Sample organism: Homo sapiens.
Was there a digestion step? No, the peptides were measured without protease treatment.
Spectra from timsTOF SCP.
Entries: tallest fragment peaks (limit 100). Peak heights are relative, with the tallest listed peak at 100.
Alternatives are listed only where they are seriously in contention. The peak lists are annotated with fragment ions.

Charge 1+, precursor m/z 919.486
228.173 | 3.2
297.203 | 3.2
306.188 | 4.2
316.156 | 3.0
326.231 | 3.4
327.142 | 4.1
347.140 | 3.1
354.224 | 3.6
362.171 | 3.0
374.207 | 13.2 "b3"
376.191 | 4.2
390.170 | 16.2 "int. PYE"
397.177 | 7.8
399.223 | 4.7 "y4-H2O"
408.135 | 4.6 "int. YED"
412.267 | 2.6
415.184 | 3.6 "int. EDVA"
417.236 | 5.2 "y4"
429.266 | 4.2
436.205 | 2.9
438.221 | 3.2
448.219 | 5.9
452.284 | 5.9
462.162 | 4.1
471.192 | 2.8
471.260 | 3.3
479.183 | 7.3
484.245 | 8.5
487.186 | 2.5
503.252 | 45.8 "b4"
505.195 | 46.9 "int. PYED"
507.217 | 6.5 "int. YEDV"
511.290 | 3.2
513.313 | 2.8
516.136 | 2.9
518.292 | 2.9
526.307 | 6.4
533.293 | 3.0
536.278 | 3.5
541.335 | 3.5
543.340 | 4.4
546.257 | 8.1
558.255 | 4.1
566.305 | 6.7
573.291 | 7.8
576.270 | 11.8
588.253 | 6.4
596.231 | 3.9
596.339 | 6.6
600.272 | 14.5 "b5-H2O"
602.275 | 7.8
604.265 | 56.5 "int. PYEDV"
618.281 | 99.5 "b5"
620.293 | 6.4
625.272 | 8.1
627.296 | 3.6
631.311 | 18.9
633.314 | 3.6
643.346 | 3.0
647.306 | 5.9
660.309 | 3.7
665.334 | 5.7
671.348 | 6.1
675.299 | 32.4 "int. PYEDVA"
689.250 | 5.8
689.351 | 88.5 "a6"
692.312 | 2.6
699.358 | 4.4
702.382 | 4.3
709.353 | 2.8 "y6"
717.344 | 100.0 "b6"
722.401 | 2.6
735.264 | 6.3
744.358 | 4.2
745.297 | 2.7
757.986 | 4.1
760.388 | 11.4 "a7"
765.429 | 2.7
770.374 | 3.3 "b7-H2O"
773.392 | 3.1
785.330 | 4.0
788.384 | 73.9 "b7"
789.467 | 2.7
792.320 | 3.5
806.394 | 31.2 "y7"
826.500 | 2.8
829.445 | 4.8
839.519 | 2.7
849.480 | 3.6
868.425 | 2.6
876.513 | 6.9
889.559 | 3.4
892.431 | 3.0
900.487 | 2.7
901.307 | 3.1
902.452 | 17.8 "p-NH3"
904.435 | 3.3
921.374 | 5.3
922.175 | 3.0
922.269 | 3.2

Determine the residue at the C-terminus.
Leucine or isoleucine, symbol L/I.

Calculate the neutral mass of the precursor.
918.479 Da, from (m/z − 1.00728) × 1.

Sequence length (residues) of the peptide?
A total of 8 residues.

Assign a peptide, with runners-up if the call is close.
1. LPYEDVAI | 0.99

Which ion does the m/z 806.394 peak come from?
For m/z 806.394, the assignment is y7: the last 7 residues (PYEDVAI), charge 1+.

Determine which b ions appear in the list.
b3, b4, b5, b6 and b7.

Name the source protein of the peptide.
Anaphase-promoting complex subunit 13 (ANAPC13, Q9BS18), residues 24 to 31.

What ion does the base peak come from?
Peak m/z 717.344 -> b6: the first 6 residues (LPYEDV), charge 1+.